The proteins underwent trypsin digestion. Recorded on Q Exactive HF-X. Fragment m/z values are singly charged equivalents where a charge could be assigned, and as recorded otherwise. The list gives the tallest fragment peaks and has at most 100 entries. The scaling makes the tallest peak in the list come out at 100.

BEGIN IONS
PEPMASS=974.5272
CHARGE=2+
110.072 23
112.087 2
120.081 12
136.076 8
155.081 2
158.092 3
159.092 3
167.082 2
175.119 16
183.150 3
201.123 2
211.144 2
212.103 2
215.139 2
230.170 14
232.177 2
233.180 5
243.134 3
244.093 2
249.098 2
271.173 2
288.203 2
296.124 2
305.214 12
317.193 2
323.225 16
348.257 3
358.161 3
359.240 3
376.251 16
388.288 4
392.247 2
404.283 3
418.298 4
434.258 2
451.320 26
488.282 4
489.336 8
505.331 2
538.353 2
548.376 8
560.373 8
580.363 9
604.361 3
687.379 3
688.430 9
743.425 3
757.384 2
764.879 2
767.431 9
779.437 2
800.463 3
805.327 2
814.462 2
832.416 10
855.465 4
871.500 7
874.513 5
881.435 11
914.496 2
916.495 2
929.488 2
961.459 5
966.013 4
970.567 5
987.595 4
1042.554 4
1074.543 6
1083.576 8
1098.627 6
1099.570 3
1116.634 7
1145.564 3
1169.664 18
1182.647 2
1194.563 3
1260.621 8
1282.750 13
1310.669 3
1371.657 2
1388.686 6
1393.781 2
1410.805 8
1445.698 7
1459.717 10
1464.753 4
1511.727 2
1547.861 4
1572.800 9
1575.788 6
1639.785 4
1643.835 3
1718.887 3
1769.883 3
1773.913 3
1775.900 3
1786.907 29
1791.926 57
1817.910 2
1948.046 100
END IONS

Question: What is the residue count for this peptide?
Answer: The peptide is 14 residues long.

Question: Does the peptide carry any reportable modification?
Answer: Yes. To report: a TMTpro tag on the N-terminus.

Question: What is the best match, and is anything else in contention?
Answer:
1. (tmtpro)-ALAQWLESQEEAIR | almost certain, 99%

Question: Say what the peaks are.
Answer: immonium R-NH3 (112.087), y1-NH3 (158.092), immonium W (159.092), y1 (175.119), y2 (288.203), tag ion (305.214), a1 (348.257), y3 (359.240), b1 (376.251), y4 (488.282), b2 (489.336), b3 (560.373), b4 (688.430), y7 (832.416), b5 (874.513), y8 (961.459), prec-NH3²⁺ (966.013), b6-NH3 (970.567), b6 (987.595), y9 (1074.543), b7-H2O (1098.627), b7 (1116.634), y10 (1260.621), y11-NH3 (1371.657), y11 (1388.686), y12 (1459.717), y13 (1572.800), b12-NH3 (1643.835), prec (1948.046)